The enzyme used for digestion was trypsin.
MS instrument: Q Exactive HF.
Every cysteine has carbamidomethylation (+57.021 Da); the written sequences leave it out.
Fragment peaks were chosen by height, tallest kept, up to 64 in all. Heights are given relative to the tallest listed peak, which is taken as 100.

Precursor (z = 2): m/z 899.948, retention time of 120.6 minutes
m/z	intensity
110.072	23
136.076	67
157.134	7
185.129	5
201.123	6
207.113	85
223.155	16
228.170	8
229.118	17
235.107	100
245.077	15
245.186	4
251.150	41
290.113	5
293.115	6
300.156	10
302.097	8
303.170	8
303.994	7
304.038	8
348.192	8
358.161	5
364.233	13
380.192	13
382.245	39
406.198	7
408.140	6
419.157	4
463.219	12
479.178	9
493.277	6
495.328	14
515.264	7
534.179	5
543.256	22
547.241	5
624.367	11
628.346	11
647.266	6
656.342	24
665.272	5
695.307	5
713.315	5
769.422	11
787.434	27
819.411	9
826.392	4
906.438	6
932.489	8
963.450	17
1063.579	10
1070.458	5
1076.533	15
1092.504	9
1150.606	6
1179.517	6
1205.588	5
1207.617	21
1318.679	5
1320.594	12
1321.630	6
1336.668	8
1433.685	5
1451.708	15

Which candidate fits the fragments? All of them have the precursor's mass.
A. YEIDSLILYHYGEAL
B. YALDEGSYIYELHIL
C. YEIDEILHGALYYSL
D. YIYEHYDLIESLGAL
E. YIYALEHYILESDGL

Answer B: YALDEGSYIYELHIL.

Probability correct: 0.99
Matched peaks: 245.186 = y2+, 382.245 = y3+, 495.328 = y4+, 624.367 = y5+, 787.434 = y6+, 1063.579 = y8+, 1150.606 = y9+, 1207.617 = y10+, 1336.668 = y11+, 1451.708 = y12+, 235.107 = b2+, 348.192 = b3+, 463.219 = b4+, 364.233 = y3-H2O+, 769.422 = y6-H2O+, 1318.679 = y11-H2O+, 1433.685 = y12-H2O+, 207.113 = a2+, 157.134 = AL-CO internal, 185.129 = AL internal, 201.123 = LD-CO internal, 223.155 = LH-CO internal, 229.118 = LD internal, 245.077 = DE internal, 251.150 = LH internal, 293.115 = YE internal, 300.156 = ALD internal, 302.097 = DEG internal, 358.161 = LDE internal, 380.192 = ELH internal, 406.198 = IYE internal, 493.277 = ELHI internal, 543.256 = YELH internal, 110.072 = imm(H), 136.076 = imm(Y)